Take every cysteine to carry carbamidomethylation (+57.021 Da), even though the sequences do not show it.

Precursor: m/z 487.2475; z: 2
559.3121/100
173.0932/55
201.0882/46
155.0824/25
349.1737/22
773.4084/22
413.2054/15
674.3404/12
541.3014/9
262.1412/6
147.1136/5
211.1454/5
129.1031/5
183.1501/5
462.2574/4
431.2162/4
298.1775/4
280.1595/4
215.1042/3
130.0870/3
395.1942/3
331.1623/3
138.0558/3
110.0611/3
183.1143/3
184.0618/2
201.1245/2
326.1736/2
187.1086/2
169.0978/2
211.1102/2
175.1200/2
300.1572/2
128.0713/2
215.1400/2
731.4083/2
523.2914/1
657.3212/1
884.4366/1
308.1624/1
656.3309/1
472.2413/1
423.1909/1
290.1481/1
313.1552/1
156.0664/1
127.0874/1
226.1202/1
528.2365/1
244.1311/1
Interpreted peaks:
147.1136  y1 +K
262.1412  y2 +D
349.1737  y3 +S
462.2574  y4 +L
559.3121  y5 +P
280.1595  y5²⁺
674.3404  y6 +D
773.4084  y7 +V
201.0882  b2 +AE
300.1572  b3 +V
129.1031  y1-H2O
130.0870  y1-NH3
244.1311  y2-H2O
331.1623  y3-H2O
541.3014  y5-H2O
656.3309  y6-H2O
884.4366  y8-H2O
173.0932  a2
183.1143  internal LS-H2O
183.1501  internal PL-CO
187.1086  internal VD-CO
201.1245  internal LS
211.1454  internal PL
215.1042  internal VD
298.1775  internal PLS
326.1736  internal DPL
413.2054  internal DPLS
Proposed peptides:
1) AEVDPLSDK | 99%
Molecular formula: C41H68N10O17
Explained intensity: 84%
Bond coverage: 7 of 8
Precursor neutral mass: 972.480 Da
Order not fixed by the main ion series: A1-E2

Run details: Source organism: Homo sapiens. Digest: trypsin. Fragmentation = HCD.